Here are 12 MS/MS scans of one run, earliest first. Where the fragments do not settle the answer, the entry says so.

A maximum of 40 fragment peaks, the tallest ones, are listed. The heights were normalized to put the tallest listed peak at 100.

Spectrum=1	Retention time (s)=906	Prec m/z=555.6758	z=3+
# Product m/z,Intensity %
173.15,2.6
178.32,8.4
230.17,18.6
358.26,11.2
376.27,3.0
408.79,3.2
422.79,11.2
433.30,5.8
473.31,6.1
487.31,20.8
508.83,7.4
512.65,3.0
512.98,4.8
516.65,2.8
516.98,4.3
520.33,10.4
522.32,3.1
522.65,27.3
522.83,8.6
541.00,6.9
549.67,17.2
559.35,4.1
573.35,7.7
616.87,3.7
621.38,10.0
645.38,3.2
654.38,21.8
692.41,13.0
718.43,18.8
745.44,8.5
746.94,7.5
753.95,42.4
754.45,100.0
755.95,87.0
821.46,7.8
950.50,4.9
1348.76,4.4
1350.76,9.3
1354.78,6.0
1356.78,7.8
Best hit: [TMT6plex]-KK[TMT6plex]EEATSGK[TMT6plex] (prob. 95%)
Peak labels: intact tag = 230.17, b1 = 358.26, y1 = 376.27, b3(2+) = 422.79, y2 = 433.30, b4(2+) = 487.31, y3 = 520.33, b5(2+) = 522.83, parent-H2O(3+) = 549.67, b6(2+) = 573.35, b7(2+) = 616.87, y4 = 621.38, b8(2+) = 645.38, y8(2+) = 654.38, y5 = 692.41, y6 = 821.46, y7 = 950.50

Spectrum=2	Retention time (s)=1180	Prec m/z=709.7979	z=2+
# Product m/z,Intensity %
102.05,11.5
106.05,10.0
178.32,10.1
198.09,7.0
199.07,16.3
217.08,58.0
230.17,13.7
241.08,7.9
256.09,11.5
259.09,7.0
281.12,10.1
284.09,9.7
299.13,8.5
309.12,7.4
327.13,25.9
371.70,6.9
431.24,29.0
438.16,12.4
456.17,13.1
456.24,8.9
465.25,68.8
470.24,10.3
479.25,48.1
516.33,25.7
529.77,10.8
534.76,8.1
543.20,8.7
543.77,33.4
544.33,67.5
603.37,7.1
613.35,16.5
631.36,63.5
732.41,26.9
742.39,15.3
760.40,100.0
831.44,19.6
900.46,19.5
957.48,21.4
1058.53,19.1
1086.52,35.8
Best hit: [TMT6plex]-GGSISEAS[Phospho]GEES (prob. 99%)
Protein: Junctional sarcoplasmic reticulum protein 1 (Jsrp1, Q3MI48); Species: Mus musculus
Peak labels: E immonium = 102.05, y1 = 106.05, y2-H2O = 217.08, intact tag = 230.17, internal EE-H2O = 241.08, internal EE = 259.09, b3 = 431.24, a4 = 516.33, b4 = 544.33, a5 = 603.37, b5-H2O = 613.35, b5 = 631.36, a6 = 732.41, b6-H2O = 742.39, b6 = 760.40, b7 = 831.44, b8-H3PO4 = 900.46, b9-H3PO4 = 957.48, b10-H3PO4 = 1086.52

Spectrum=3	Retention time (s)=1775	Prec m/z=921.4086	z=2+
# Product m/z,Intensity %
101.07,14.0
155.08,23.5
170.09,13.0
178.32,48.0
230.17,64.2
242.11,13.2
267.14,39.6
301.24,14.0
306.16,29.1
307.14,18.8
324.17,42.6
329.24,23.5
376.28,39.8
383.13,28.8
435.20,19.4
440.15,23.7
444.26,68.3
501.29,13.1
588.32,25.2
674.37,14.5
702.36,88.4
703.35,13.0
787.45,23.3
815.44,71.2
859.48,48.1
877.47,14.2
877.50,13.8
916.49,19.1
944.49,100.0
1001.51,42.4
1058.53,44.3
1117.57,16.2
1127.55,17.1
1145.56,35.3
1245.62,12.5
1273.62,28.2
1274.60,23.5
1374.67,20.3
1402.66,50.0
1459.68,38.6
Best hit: [TMT6plex]-VDGSNLEGGSQQGPS[Phospho]T (prob. 98%)
Protein: Myozenin-2 (Myoz2, Q9JJW5); Species: Mus musculus
Peak labels: Q immonium = 101.07, internal GP = 155.08, intact tag = 230.17, a1 = 301.24, b1 = 329.24, b2 = 444.26, b3 = 501.29, b4 = 588.32, a5 = 674.37, b5 = 702.36, a6 = 787.45, b6 = 815.44, a7 = 916.49, b7 = 944.49, b8 = 1001.51, b9 = 1058.53, a10 = 1117.57, b10-H2O = 1127.55, b10 = 1145.56, a11 = 1245.62, b11 = 1273.62

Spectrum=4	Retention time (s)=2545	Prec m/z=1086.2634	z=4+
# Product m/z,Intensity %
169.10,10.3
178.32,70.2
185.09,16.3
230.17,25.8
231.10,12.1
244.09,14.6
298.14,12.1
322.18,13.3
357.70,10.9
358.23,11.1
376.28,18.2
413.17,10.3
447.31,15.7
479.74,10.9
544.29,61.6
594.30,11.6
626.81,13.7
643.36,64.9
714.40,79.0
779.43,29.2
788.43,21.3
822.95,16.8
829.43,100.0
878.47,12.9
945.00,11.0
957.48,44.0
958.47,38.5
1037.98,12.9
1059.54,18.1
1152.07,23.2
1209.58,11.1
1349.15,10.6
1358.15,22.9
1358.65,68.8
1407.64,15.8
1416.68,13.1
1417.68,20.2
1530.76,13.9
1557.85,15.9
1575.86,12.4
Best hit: [TMT6plex]-QADVADQQTTELPAEN[Deamidated]GETENQS[Phospho]PASEEEK[TMT6plex]EAK[TMT6plex] (prob. 75%) / [TMT6plex]-QADVADQQTTELPAENGETEN[Deamidated]QS[Phospho]PASEEEK[TMT6plex]EAK[TMT6plex] (prob. 5%)
Protein: Non-histone chromosomal protein HMG-14 (Hmgn1, P18608); Species: Mus musculus
Peak labels (first sequence): internal PA = 169.10, intact tag = 230.17, internal TE = 231.10, internal DQ = 244.09, internal PAE = 298.14, b1 = 358.23, y1 = 376.28, internal PAEN[Deamidated] = 413.17, y2 = 447.31, b3 = 544.29, b4 = 643.36, b5 = 714.40, y10-H2O(2+) = 779.43, y10(2+) = 788.43, y11-H3PO4(2+) = 822.95, b6 = 829.43, b7 = 957.48, y17-H3PO4(2+) = 1152.07, y18-H3PO4(2+) = 1209.58, y21-H3PO4(2+) = 1358.15, y21-H3PO4(2+) 13C = 1358.65, b11 = 1416.68, b11 13C = 1417.68, y10-H2O = 1557.85, y10 = 1575.86

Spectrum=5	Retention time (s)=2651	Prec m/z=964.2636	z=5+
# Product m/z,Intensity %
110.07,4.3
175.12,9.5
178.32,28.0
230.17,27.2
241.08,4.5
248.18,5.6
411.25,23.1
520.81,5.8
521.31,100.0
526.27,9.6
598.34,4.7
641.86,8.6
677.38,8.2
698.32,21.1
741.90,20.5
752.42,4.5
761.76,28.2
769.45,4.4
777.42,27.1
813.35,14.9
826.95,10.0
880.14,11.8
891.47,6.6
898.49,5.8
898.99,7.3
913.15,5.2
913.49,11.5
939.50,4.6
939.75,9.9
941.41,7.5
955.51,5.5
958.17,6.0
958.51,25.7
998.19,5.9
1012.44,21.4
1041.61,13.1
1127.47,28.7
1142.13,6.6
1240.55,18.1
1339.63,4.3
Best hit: [TMT6plex]-GAK[TMT6plex]PNDPGSAEAVEGSK[TMT6plex]PEEVGSEQGDS[Phospho]VLDAQDGDDHVR via the M+1 peak (prob. 50%) / [TMT6plex]-GAK[TMT6plex]PNDPGSAEAVEGSK[TMT6plex]PEEVGS[Phospho]EQGDSVLDAQDGDDHVR via the M+1 peak (prob. 40%) / [TMT6plex]-GAK[TMT6plex]PNDPGSAEAVEGS[Phospho]K[TMT6plex]PEEVGSEQGDSVLDAQDGDDHVR via the M+1 peak (prob. 10%)
Protein: DNA helicase B (Helb, Q6NVF4); Species: Mus musculus
Peak labels (first sequence): H immonium = 110.07, y1 = 175.12, intact tag = 230.17, y3 = 411.25, b6(2+) = 521.31, y4 = 526.27, b8(2+) = 598.34, b9(2+) = 641.86, b10(2+) = 677.38, y6 = 698.32, b11(2+) = 741.90, b17(3+) = 761.76, b12(2+) = 777.42, y7 = 813.35, b13(2+) = 826.95, b20(3+) = 880.14, b14(2+) = 891.47, b21(3+) = 913.15, b21(3+) 13C = 913.49, y8 = 941.41, y9 = 1012.44, b6 = 1041.61, y10 = 1127.47, b17(2+) = 1142.13, y11 = 1240.55, y12 = 1339.63

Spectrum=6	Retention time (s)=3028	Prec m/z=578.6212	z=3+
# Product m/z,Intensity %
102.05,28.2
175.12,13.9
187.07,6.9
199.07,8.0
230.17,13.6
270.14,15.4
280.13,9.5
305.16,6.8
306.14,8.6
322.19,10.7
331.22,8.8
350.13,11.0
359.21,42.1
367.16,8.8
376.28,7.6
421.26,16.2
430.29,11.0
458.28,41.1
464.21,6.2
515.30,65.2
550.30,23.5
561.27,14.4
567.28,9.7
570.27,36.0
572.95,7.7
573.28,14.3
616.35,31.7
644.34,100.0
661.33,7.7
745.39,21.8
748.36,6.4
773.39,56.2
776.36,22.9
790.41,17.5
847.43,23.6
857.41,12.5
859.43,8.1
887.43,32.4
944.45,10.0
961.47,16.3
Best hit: [TMT6plex]-EVGEENVS[Dehydrated]EEVFR (prob. 60%) / [TMT6plex]-EVGEENVSE[Dehydrated]EVFR (prob. 25%)
Protein: Histidine-rich calcium-binding protein (Hrc, Q9WVE4); Species: Mus musculus
Peak labels (first sequence): E immonium = 102.05, y1 = 175.12, internal GE = 187.07, internal S[Dehydrated]E = 199.07, intact tag = 230.17, y2-NH3 = 305.16, y2 = 322.19, a1 = 331.22, b1 = 359.21, y3 = 421.26, a2 = 430.29, b2 = 458.28, b3 = 515.30, y4 = 550.30, parent-NH3(3+) = 572.95, parent-NH3(3+) 13C = 573.28, a4 = 616.35, b4 = 644.34, y5-H2O = 661.33, a5 = 745.39, y6 = 748.36, b5 = 773.39, y7 = 847.43, a6 = 859.43, b6 = 887.43, y8-NH3 = 944.45, y8 = 961.47

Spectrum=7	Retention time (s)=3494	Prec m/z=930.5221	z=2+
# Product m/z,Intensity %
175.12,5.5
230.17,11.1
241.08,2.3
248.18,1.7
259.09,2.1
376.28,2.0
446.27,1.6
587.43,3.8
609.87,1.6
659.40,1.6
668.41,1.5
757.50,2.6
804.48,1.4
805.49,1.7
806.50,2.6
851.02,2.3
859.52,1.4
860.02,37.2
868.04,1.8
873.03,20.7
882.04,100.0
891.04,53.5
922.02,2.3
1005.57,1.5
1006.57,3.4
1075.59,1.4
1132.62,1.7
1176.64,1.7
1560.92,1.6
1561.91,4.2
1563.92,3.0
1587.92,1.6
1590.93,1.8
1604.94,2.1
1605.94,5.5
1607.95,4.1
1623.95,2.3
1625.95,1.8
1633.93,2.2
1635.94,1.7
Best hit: [TMT6plex]-K[TMT6plex]TS[Phospho]AQ[Deamidated]LFVTGIR (prob. 70%)
Peak labels: y1 = 175.12, intact tag = 230.17, y4 = 446.27, b1 = 587.43, b3-H3PO4 = 757.50, y7 = 805.49, y9 = 1005.57

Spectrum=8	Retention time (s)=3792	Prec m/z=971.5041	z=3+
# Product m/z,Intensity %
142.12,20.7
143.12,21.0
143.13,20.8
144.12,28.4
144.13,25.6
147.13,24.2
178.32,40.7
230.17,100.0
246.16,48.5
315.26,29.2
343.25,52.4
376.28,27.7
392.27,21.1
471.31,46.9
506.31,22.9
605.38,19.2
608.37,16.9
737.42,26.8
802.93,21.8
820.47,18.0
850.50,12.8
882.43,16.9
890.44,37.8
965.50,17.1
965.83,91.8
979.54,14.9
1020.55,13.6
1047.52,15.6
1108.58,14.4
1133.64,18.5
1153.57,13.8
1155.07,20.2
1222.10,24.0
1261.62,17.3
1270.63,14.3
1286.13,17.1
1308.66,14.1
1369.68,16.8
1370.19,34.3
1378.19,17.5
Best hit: [TMT6plex]-S[Phospho]GT[Phospho]LAK[TMT6plex]IAEIEAEM[Oxidation]ARTQK[TMT6plex] via the M+2 peak (prob. 60%)
Peak labels: intact tag = 230.17, y1 = 376.28, y3 = 605.38, y12-NH3(2+) = 802.93, y6 = 979.54, y7 = 1108.58, b16(2+) = 1153.57, y9 = 1308.66

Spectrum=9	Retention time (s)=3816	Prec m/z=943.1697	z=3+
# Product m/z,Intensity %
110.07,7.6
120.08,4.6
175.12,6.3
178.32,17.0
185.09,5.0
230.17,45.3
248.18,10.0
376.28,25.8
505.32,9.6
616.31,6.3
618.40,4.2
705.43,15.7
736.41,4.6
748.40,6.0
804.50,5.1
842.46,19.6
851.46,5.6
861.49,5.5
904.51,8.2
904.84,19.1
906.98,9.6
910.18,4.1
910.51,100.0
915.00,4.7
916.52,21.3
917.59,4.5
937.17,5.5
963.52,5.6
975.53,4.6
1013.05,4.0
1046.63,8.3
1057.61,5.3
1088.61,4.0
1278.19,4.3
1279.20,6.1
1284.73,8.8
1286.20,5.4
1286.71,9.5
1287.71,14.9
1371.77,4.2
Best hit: [TMT6plex]-AAEDRSK[TMT6plex]QLEDELVS[Phospho]LQ[Deamidated]K[TMT6plex] (prob. 60%) / [TMT6plex]-AAEDRS[Phospho]K[TMT6plex]QLEDELVSLQK[TMT6plex] via the M+1 peak (prob. 5%)
Peak labels (first sequence): intact tag = 230.17, y1 = 376.28, y2 = 505.32, b4 = 616.31, y3 = 618.40, b11-H2O(2+) = 842.46, b11(2+) = 851.46, b12-H2O(2+) = 906.98, parent-H3PO4(3+) = 910.51, parent-H2O(3+) = 937.17, b13-H2O(2+) = 963.52, b14-H2O(2+) = 1013.05, y14-H3PO4(2+) = 1057.61

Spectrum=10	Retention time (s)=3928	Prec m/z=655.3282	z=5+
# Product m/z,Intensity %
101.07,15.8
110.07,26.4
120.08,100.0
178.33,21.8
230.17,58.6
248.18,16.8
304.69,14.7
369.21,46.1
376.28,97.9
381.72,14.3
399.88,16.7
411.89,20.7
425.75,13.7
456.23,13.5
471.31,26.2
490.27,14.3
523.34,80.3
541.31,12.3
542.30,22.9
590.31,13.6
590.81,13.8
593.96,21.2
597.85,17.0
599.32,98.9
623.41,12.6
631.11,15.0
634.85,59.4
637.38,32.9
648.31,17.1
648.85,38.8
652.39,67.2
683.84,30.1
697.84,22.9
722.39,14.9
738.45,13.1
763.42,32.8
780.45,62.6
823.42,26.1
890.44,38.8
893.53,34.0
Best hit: [TMT6plex]-RRAGAEGS[Phospho]SNVFSMFDQTQIQEFK[TMT6plex] via the M+1 peak (prob. 45%) / [TMT6plex]-RRAGAEGSS[Phospho]NVFSMFDQTQIQEFK[TMT6plex] via the M+1 peak (prob. 40%)
Protein: Myosin regulatory light chain 11 (Myl11, P97457); Species: Mus musculus
Peak labels (first sequence): Q immonium = 101.07, F immonium = 120.08, intact tag = 230.17, y1 = 376.28, y4-H2O(2+) = 381.72, y2 = 523.34, b9-H3PO4(2+) = 542.30, b10-H3PO4(2+) = 599.32, b10(2+) = 648.31, b11-H3PO4(2+) = 648.85, y3 = 652.39, b11(2+) = 697.84, b12-H3PO4(2+) = 722.39, y4-NH3 = 763.42, y4 = 780.45, y5 = 893.53

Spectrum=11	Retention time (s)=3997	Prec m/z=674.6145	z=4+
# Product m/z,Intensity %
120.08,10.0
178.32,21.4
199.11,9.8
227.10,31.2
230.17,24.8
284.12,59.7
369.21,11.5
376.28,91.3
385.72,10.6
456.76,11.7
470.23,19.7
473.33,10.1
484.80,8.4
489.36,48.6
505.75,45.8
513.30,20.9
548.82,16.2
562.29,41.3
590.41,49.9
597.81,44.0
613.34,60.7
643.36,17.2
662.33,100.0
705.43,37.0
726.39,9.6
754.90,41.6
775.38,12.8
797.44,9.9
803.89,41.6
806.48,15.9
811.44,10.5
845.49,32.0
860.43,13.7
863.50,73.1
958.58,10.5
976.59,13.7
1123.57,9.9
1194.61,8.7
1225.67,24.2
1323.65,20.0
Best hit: [TMT6plex]-RSVS[Phospho]EAALAQ[Deamidated]PEGLLGTDTLK[TMT6plex] (prob. 90%)
Protein: Hormone-sensitive lipase (Lipe, P54310); Species: Mus musculus
Peak labels: internal Q[Deamidated]P-CO = 199.11, internal Q[Deamidated]P = 227.10, intact tag = 230.17, internal PEG = 284.12, y1 = 376.28, b5-H3PO4(2+) = 385.72, b7-H3PO4(2+) = 456.76, b6(2+) = 470.23, y2 = 489.36, b7(2+) = 505.75, b8-H3PO4(2+) = 513.30, b9-H3PO4(2+) = 548.82, b8(2+) = 562.29, y3 = 590.41, b9(2+) = 597.81, b10-H3PO4(2+) = 613.34, b10(2+) = 662.33, y4 = 705.43, b12-H3PO4(2+) = 726.39, b13-H3PO4(2+) = 754.90, b12(2+) = 775.38, b13(2+) = 803.89, y5 = 806.48, b14-H3PO4(2+) = 811.44, y6-H2O = 845.49, b14(2+) = 860.43, y6 = 863.50, y7-H2O = 958.58, y7 = 976.59, b8 = 1123.57, b9 = 1194.61, b10-H3PO4 = 1225.67, b10 = 1323.65

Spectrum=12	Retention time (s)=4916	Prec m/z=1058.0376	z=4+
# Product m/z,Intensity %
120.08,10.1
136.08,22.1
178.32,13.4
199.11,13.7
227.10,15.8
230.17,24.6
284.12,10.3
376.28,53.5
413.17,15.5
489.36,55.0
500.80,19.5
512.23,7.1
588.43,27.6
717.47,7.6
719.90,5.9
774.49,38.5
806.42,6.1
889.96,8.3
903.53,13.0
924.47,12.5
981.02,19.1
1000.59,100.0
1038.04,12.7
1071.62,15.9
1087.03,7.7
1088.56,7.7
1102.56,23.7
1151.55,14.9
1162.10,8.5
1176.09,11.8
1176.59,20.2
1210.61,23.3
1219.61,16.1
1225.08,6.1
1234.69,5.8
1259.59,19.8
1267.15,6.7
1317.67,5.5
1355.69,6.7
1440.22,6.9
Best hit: [TMT6plex]-M[Oxidation]FIIDK[TMT6plex]VDGDVC[Trioxidation]SLNEFSITGSTYAPEGEVLK[TMT6plex] (prob. 25%)
Peak labels: F immonium = 120.08, Y immonium = 136.08, internal PE-CO = 199.11, internal PE = 227.10, intact tag = 230.17, internal PEG = 284.12, y1 = 376.28, internal PEGE = 413.17, y2 = 489.36, y7(2+) = 500.80, internal PEGEV = 512.23, y3 = 588.43, y4 = 717.47, y5 = 774.49, y6 = 903.53, y7 = 1000.59, y8 = 1071.62, y9 = 1234.69

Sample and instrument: Sample from Mus musculus. Conditions of this sample: strain: C57BL/6J; material: quadriceps muscle; extract: TiO2 phosphopeptide enrichment (acetyl-lysine flow-through); sex: female; mixed groups: young, aged, aged + Corylin, pooled reference. Digestion enzyme: trypsin. Acquisition instrument: Orbitrap Fusion Lumos.